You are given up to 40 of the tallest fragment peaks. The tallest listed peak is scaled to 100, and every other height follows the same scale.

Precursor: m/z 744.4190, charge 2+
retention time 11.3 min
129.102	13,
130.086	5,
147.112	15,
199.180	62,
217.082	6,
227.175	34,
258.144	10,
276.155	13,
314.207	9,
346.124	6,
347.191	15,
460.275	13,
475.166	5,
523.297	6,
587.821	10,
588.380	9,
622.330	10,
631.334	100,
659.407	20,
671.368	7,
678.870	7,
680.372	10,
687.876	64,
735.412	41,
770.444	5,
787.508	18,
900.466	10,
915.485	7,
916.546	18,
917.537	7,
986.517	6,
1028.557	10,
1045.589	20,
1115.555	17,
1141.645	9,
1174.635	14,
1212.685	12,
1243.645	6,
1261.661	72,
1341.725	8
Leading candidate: ILSEEEKAKLAEK
Estimated confidence: almost certain
Not ruled out: none in contention
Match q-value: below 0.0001; Source protein: Methionine--tRNA ligase (Amuc_2103, B2UPN4); Protein positions: 529-541; Organism: Akkermansia muciniphila; Precursor neutral mass: 1486.823 Da; Order not fixed by the main ion series: none
Peak identities:
129.102	13 y1-18,
130.086	5 y1-17,
147.112	15 y1,
199.180	62 a2,
217.082	6 internal SE,
227.175	34 b2,
258.144	10 y2-18,
276.155	13 y2,
314.207	9 b3,
346.124	6 internal SEE,
347.191	15 y3,
460.275	13 y4,
475.166	5 internal SEEE,
523.297	6 y9^2,
587.821	10 y10^2,
588.380	9 none,
622.330	10 y11-18^2,
631.334	100 y11^2,
659.407	20 y6,
671.368	7 b12^2,
678.870	7 y12-18^2,
680.372	10 none,
687.876	64 y12^2,
735.412	41 precursor-18^2,
770.444	5 none,
787.508	18 y7,
900.466	10 b8,
915.485	7 none,
916.546	18 y8,
917.537	7 none,
986.517	6 none,
1028.557	10 b9,
1045.589	20 y9,
1115.555	17 none,
1141.645	9 b10,
1174.635	14 y10,
1212.685	12 b11,
1243.645	6 y11-18,
1261.661	72 y11,
1341.725	8 b12

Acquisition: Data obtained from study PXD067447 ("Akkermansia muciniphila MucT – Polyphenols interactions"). The sample material stems from Akkermansia muciniphila ATCC BAA-835. Experimental condition: strain: MucT (ATCC BAA-835); material: cells; medium: basal medium; treatment: vehicle control; time: 21 h. The enzyme used for digestion was trypsin. Instrument and fragmentation method: Orbitrap Exploris 480, HCD.